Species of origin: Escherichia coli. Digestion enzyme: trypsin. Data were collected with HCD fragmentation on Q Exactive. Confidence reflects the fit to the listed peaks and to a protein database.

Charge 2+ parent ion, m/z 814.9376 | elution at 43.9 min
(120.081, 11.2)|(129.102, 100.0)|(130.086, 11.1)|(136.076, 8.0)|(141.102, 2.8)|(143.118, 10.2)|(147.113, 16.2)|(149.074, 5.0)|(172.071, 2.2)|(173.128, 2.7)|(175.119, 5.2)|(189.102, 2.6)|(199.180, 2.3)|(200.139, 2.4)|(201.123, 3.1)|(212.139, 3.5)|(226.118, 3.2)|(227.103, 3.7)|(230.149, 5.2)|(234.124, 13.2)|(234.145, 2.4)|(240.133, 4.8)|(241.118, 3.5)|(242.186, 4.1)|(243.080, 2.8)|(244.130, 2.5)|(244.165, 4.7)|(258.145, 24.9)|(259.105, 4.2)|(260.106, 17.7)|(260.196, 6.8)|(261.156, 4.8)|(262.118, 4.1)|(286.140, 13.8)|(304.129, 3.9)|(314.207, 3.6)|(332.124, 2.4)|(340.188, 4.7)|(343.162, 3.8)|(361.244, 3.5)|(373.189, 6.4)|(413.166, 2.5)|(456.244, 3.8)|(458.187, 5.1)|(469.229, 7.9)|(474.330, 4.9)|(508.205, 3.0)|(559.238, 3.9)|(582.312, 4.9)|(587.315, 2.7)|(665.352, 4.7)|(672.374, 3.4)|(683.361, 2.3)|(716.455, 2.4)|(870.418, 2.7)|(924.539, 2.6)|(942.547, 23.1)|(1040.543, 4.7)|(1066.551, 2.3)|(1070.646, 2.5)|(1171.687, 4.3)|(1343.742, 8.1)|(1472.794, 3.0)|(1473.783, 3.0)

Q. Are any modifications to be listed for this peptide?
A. Yes. What should be reported: carbamidomethylation on the N-terminus.

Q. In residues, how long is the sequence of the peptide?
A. Length: 14 residues.

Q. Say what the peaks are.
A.
| m/z | ion |
|---|---|
| 147.113 | y1 |
| 260.196 | y2 |
| 361.244 | y3 |
| 474.330 | y4 |
| 716.455 | y6 |
| 942.547 | y8 |
| 1070.646 | y9 |
| 1171.687 | y10 |
| 1343.742 | y12 |
| 672.374 | y12^2 |
| 1472.794 | y13 |
| 286.140 | b2 |
| 343.162 | b3 |
| 458.187 | b4 |
| 559.238 | b5 |
| 130.086 | y1-NH3 |
| 242.186 | y2-H2O |
| 924.539 | y8-H2O |
| 129.102 | a1 |
| 258.145 | a2 |
| 212.139 | TK-H2O internal |
| 227.103 | PE internal |
| 230.149 | TK internal |
| 340.188 | PEL internal |
| 456.244 | TKPE internal |
| 469.229 | PELE internal |
| 582.312 | PELEL internal |
| 683.361 | PELELT internal |

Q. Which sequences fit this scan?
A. [+57.0215]-VEGDTKPELELTLK, highly likely

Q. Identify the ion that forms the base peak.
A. The peak at m/z 129.102 is the ion a1, which here means the first residue (V), charge 1+, minus CO.

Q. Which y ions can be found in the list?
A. y1, y2, y3, y4, y6, y8, y9, y10, y12 and y13.

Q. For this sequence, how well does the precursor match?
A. That is an error of -3.8 ppm, since the calculated m/z is 814.9407.